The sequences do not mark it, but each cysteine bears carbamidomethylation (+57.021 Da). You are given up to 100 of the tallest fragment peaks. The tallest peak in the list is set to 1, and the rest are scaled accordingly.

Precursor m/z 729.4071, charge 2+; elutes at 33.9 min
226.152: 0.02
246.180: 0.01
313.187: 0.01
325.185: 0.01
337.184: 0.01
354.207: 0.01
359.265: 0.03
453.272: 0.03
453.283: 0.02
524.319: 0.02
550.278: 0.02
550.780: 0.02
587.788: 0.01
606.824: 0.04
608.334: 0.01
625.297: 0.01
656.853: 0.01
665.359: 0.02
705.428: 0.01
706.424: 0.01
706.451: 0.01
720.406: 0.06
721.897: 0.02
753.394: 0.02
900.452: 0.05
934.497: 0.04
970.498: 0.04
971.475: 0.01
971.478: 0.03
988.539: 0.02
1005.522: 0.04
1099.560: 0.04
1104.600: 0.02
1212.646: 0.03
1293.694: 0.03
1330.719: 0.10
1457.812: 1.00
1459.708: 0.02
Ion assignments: {"b2": 226.152, "y2": 246.180, "int AQL": 313.187, "int PQV": 325.185, "b3-NH3": 337.184, "b3": 354.207, "y3": 359.265, "b4": 453.283, "b5": 524.319, "b11²⁺": 550.278, "b12²⁺": 606.824, "y12-NH3²⁺": 608.334, "y13-NH3²⁺": 656.853, "y13²⁺": 665.359, "y6": 705.428, "precursor-H2O²⁺": 720.406, "b8": 753.394, "b9": 900.452, "y9": 934.497, "b10": 971.478, "y10": 1005.522, "b11": 1099.560, "y11": 1104.600, "b12": 1212.646, "b13-H2O": 1293.694, "precursor": 1457.812}
Best hit: KPQVAGGDFAQLVK (high, 99%)
Formula: C66H108N18O19
Monoisotopic mass: 1456.8038 Da
Matched intensity: 84%
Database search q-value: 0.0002
Protein match: Uncharacterized protein (CCNA_03557, A0A0H3CBW5)
Position in protein: 103-116
Organism: Caulobacter vibrioides
Measured neutral mass: 1456.800 Da
Specificity: one end was not made by the enzyme
Order not shown by the fragments: G6-D8, V13-K14

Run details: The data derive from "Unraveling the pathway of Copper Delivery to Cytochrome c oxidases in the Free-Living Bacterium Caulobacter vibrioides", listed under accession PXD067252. The material is from Caulobacter vibrioides NA1000. The proteins had been digested by trypsin. Data acquired on timsTOF Pro.